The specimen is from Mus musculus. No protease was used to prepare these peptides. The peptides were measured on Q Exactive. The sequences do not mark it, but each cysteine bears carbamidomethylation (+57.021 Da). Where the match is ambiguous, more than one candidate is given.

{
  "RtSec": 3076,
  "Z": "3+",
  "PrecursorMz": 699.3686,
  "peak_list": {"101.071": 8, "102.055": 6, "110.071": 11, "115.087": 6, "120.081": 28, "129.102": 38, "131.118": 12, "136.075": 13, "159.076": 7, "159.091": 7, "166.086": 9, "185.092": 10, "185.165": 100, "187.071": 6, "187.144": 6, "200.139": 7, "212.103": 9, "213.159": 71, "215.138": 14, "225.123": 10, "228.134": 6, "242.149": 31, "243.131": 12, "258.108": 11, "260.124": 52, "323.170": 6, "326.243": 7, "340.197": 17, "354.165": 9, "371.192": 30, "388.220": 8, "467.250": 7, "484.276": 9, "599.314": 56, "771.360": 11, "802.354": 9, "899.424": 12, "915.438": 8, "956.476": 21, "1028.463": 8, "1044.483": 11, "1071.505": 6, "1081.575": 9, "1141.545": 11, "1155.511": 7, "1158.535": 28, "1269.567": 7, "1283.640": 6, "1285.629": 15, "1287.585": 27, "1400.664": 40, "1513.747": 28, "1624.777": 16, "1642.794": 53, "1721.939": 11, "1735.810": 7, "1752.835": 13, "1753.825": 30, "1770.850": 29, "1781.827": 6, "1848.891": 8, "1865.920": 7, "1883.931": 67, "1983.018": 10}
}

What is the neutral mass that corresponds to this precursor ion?
The calculation (m/z − 1.00728) × 3 returns 2095.084 Da.

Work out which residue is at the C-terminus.
G, that is, glycine.

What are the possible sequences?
{"LVLQEILESDGKGDPNKPSG": "99%"}

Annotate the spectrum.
{"Q immonium": 101.071, "E immonium": 102.055, "PS internal": 185.092, "a2": 185.165, "PN internal": 212.103, "b2": 213.159, "EI-CO internal": 215.138, "EI-H2O internal": 225.123, "LQ internal": 242.149, "EI internal": 243.131, "QE internal": 258.108, "y3": 260.124, "b3": 326.243, "PNK internal": 340.197, "y4-NH3": 371.192, "y4": 388.220, "LQEI internal": 484.276, "y6": 599.314, "y8": 771.360, "y10": 956.476, "y11": 1071.505, "y12": 1158.535, "y13-H2O": 1269.567, "y13": 1287.585, "y14": 1400.664, "y15": 1513.747, "y16-H2O": 1624.777, "y16": 1642.794, "y17-H2O": 1752.835, "y17-NH3": 1753.825, "y17": 1770.850, "y18-H2O": 1865.920, "y18": 1883.931, "y19": 1983.018}

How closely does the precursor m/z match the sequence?
theoretical_mz=699.3672; error=+2.0 ppm.

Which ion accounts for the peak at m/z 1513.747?
The m/z 1513.747 peak is y15, meaning the last 15 residues (ILESDGKGDPNKPSG), charge 1+.